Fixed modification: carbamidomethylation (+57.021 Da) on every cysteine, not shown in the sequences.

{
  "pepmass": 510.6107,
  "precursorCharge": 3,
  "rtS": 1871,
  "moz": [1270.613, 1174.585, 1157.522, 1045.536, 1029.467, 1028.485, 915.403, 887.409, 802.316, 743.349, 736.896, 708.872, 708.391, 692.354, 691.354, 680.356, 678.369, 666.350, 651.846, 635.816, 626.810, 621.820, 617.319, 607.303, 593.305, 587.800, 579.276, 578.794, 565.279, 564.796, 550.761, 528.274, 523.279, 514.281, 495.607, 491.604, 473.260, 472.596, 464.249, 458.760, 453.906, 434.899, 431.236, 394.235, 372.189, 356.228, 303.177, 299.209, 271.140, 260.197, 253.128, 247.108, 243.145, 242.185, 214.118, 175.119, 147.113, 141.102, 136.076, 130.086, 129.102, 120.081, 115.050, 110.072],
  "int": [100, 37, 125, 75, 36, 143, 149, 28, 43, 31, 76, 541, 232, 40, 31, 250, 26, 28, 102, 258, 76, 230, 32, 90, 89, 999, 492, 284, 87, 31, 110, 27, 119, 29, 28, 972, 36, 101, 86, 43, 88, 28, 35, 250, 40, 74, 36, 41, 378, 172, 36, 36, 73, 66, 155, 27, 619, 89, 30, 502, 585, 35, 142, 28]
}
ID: LK[+114.0429]EEEEREIIK
Conf.: 99%
Calculated monoisotopic mass: 1528.8097 Da
Error: +0.4 ppm
Matched intensity: 58%
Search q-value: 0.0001
From protein: Ras association domain-containing protein 4 (Rassf4, Q8CB96)
Residues: 289-299
Species: Mus musculus
Observed mass: 1528.810 Da
Residues the ladder does not order: E6-R7
Ion assignments: [(129.102, "y1-H2O"), (130.086, "y1-NH3"), (147.113, "y1"), (242.185, "y2-H2O"), (260.197, "y2"), (356.228, "b2"), (372.189, "b5^2+"), (394.235, "y6^2+"), (458.760, "y7^2+"), (514.281, "y8-H2O^2+"), (523.279, "y8^2+"), (528.274, "int(EREI)"), (578.794, "y9-H2O^2+"), (579.276, "b8^2+"), (587.800, "y9^2+"), (626.810, "b9-H2O^2+"), (635.816, "b9^2+"), (692.354, "b10^2+"), (708.872, "y10^2+"), (743.349, "b5"), (1028.485, "b7"), (1045.536, "y8"), (1157.522, "b8"), (1174.585, "y9"), (1270.613, "b9")]

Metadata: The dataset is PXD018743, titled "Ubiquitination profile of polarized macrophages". Organism of origin: Mus musculus. Experimental condition: material: macrophages; treatment: lipopolysaccharide; extract: K-ε-GG ubiquitin remnant peptide enrichment. Digestion enzyme: trypsin. Peptides were fragmented with HCD and the spectra were recorded on Q Exactive.